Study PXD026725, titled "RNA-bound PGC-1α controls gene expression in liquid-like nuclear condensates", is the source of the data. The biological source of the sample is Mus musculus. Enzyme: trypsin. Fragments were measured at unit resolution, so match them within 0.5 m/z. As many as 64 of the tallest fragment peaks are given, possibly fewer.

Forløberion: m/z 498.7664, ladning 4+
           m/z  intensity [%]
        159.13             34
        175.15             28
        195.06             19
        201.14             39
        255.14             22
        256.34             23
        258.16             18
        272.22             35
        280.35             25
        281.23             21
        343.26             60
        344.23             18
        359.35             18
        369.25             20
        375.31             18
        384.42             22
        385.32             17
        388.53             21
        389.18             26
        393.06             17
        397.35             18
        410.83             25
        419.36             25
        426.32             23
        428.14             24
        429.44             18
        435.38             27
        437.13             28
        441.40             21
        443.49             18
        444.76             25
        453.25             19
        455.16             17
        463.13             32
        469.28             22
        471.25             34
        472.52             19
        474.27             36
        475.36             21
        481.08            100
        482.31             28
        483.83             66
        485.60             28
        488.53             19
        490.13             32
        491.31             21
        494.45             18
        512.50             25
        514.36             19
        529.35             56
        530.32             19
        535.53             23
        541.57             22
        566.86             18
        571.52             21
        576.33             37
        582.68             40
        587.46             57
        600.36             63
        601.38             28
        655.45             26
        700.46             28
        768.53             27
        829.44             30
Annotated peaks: 175.15 (y1), 272.22 (y2), 343.26 (y3), 529.35 (y4), 600.36 (y5), 485.60 (y8²⁺), 582.68 (y10²⁺), 474.27 (b4), 587.46 (b5), 700.46 (b6), 829.44 (b7), 483.83 (b8²⁺), 512.50 (b9²⁺), 576.33 (b10²⁺), 494.45 (parent-H2O⁴⁺), 159.13 (W immonium), 530.32 (y4 M+1), 601.38 (y5 M+1)
Peptide: DSRDLLEHGKLQAWAPR, almost certain, 99%
Modifications: none; Formula: C87H138N28O26; Monoisotopic mass: 1991.0337 Da; Error: +1.4 ppm; Explained intensity: 38%; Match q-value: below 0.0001; Taxon: Mus musculus